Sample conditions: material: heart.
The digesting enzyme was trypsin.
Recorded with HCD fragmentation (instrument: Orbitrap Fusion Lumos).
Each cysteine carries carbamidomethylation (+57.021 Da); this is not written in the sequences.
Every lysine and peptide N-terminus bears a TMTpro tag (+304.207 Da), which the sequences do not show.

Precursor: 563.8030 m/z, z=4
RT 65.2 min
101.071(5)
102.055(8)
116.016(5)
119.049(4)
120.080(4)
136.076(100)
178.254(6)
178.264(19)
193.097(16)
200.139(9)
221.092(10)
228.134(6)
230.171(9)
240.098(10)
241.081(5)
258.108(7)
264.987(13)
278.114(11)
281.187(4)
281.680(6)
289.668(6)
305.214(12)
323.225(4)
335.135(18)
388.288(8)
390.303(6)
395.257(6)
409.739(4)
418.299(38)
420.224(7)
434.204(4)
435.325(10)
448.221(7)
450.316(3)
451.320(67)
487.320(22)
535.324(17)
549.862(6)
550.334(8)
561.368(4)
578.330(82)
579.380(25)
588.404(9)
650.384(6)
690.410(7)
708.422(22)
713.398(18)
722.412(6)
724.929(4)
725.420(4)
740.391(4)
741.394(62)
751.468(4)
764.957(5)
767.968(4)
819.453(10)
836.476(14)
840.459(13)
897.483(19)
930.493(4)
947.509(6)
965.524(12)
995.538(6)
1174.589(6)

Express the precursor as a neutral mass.
Evaluating 4 × (m/z − 1.00728) gives 2251.183 Da.

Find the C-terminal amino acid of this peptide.
Lysine [K].

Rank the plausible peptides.
LCYVGYNIEQEQK
Posterior probability: 0.99

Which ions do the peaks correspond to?
451.320 (y1 +K), 579.380 (y2 +Q), 708.422 (y3 +E), 836.476 (y4 +Q), 965.524 (y5 +E), 418.299 (b1 +L), 578.330 (b2 +C), 741.394 (b3 +Y), 840.459 (b4 +V), 897.483 (b5 +G), 1174.589 (b7 +YN), 561.368 (y2-H2O), 281.680 (y2-NH3^2), 690.410 (y3-H2O), 819.453 (y4-NH3), 409.739 (y4-H2O^2), 947.509 (y5-H2O), 390.303 (a1), 550.334 (a2), 713.398 (a3), 193.097 (int GY-CO), 200.139 (int NI-CO), 221.092 (int GY), 228.134 (int NI), 240.098 (int EQ-H2O), 258.108 (int EQ), 278.114 (int YN), 335.135 (int GYN), 434.204 (int VGYN), 448.221 (int GYNI), 101.071 (imm(Q)), 102.055 (imm(E)), 136.076 (imm(Y)), 305.214 (intact tag)

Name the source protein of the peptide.
Actin-related protein 2 (Actr2, P61161), residues 220 to 232; number of other genes with the same peptide: 1.